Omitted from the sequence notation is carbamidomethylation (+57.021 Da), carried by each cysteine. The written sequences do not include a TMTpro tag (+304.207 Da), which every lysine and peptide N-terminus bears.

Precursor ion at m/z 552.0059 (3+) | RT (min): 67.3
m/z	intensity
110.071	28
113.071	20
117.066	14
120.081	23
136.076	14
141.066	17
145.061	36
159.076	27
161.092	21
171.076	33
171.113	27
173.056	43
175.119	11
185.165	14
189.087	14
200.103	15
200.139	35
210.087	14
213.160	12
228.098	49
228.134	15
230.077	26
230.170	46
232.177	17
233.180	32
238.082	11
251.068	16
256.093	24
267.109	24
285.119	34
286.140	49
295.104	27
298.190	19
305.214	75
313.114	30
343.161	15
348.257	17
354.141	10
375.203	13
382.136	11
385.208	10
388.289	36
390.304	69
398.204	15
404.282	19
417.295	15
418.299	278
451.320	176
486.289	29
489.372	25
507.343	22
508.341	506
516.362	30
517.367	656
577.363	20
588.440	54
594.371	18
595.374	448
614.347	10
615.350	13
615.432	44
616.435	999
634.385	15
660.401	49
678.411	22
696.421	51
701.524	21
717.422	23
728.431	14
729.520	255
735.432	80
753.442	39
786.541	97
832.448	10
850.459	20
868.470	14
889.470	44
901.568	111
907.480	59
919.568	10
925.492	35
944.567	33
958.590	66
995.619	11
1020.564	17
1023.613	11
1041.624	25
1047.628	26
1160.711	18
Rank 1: IVVLGDGTSGK
Conf.: high, 99%
Formula: C61[13C]14H130N14[15N]4O22 | Calculated monoisotopic mass: 1652.9958 Da | Mass error: +0.0 ppm | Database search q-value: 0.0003 | Protein: Ras-related protein Rab-28 (Rab28, P51158) | Residues: 15-25 | Species: Rattus norvegicus
Explained peaks: 117.066 [internal-SG-CO], 141.066 [internal-GT-H2O], 145.061 [internal-SG], 159.076 [internal-GT], 161.092 [internal-TS-CO], 171.076 [internal-TS-H2O], 171.113 [internal-LG], 173.056 [internal-GD], 185.165 [internal-VL-CO], 189.087 [internal-TS], 213.160 [internal-VL], 230.077 [internal-GDG], 286.140 [internal-LGD], 298.190 [y3^2], 305.214 [cleaved tag], 343.161 [internal-LGDG], 385.208 [internal-VLGD], 390.304 [a1], 418.299 [b1], 451.320 [y1], 489.372 [a2], 508.341 [y2], 517.367 [b2], 577.363 [y3-H2O], 588.440 [a3], 595.374 [y3], 616.435 [b3], 678.411 [y4-H2O], 696.421 [y4], 701.524 [a4], 729.520 [b4], 735.432 [y5-H2O], 753.442 [y5], 786.541 [b5], 850.459 [y6-H2O], 868.470 [y6], 901.568 [b6], 907.480 [y7-H2O], 925.492 [y7], 958.590 [b7], 1020.564 [y8-H2O], 1041.624 [b8-H2O]

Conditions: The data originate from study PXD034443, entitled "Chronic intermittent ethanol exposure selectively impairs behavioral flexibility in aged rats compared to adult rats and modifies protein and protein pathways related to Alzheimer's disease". The sample is from Rattus norvegicus. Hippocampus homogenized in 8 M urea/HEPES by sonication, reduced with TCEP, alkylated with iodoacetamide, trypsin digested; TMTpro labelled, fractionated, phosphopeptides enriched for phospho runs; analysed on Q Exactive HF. Experimental condition: material: hippocampus; time: aged (70 weeks old at start); tmt mix: ethanol gavage and water gavage rats; fraction: 13. The peptides come from proteins digested with trypsin. Instrument | Q Exactive HF.